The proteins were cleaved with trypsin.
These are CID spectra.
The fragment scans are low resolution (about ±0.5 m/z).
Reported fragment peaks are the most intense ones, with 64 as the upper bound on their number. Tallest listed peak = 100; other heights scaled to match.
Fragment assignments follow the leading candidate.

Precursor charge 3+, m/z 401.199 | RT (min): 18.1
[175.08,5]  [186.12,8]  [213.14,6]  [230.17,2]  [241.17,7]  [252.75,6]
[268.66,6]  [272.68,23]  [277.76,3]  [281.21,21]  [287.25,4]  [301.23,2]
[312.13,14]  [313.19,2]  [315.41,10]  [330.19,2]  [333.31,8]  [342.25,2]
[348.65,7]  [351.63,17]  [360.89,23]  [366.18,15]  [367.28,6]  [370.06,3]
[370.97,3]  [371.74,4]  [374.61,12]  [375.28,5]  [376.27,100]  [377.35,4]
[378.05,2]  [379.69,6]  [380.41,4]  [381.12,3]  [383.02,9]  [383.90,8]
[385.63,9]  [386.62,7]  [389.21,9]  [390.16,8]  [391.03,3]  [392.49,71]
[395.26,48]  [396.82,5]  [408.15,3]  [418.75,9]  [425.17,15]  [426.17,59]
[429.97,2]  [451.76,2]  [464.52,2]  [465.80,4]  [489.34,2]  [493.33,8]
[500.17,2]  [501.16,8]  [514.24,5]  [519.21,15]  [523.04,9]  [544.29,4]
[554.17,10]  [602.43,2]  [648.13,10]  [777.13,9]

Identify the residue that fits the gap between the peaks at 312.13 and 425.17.
With a residue mass of 113.08, leucine or isoleucine (L/I) matches the gap of 113.04.

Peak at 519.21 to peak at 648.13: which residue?
The step is 128.92; glutamate (E) has residue mass 129.04 and matches it.

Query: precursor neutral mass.
1200.575 Da, found by subtracting 1.00728 from the m/z and multiplying the difference by 3.

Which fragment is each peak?
y1 +R at 175.08, y2 +H at 312.13, y3 +L at 425.17, y4 +E at 554.17, y4^2 at 277.76, y5^2 +E at 342.25, b2 +[TMT6plex]-C[Carbamidomethyl]E at 519.21, b3 +E at 648.13, b4 +E at 777.13, b4^2 at 389.21, b6^2 +LH at 514.24, y3-17 at 408.15, y5-18^2 at 333.31, b2-18 at 501.16, p-18^3 at 395.26

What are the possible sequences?
[TMT6plex]-C[Carbamidomethyl]EEELHR, 99%

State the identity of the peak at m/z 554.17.
Peak at m/z 554.17, assigned y4: the last 4 residues (ELHR), charge 1+.

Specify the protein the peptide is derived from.
Zinc finger FYVE domain-containing protein 1 (Zfyve1, Q810J8), residues 45 to 51; number of other genes with the same peptide: 1.